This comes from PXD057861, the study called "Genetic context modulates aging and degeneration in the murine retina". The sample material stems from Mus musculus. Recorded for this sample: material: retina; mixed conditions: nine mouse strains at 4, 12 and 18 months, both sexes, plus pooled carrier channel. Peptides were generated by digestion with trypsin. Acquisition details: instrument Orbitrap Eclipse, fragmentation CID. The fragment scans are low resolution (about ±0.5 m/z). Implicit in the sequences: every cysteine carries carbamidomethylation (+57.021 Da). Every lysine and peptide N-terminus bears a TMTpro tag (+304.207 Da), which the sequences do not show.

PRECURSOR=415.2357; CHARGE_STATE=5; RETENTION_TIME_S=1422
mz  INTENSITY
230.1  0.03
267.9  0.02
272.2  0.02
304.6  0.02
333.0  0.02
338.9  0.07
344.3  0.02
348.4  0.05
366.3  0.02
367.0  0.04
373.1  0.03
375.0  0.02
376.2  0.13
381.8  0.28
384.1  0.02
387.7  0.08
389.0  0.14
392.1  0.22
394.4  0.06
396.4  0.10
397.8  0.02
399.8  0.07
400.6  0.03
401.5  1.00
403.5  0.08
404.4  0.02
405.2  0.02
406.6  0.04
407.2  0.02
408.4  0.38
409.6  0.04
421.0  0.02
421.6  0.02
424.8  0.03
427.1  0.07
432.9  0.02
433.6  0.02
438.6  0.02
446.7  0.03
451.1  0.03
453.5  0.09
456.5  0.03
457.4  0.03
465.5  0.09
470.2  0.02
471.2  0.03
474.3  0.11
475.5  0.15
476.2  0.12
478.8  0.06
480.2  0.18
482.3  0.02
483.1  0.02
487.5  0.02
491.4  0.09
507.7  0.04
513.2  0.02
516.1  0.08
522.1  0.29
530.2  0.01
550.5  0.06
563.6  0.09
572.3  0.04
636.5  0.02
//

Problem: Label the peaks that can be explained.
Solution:
272.2,y(2) +PR
401.5,y(4)++ +PK
465.5,y(5)++ +Q
476.2,y(9)+++
376.2,b(1) +A
491.4,b(2) +D
389.0,b(4)++ +RE
453.5,b(5)++ +E
522.1,b(6)++ or y(10)-H2O+++

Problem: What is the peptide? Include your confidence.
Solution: ADREEHTQPKPR (99%)

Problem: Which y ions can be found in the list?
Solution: y2, y4, y5 and y9.

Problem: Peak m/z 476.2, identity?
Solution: m/z 476.2 is labelled y(9)+++, which refers to the last 9 residues (EEHTQPKPR), charge 3+.

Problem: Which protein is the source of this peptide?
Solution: LIM domain and actin-binding protein 1 (Lima1, Q9ERG0), residues 118 to 129.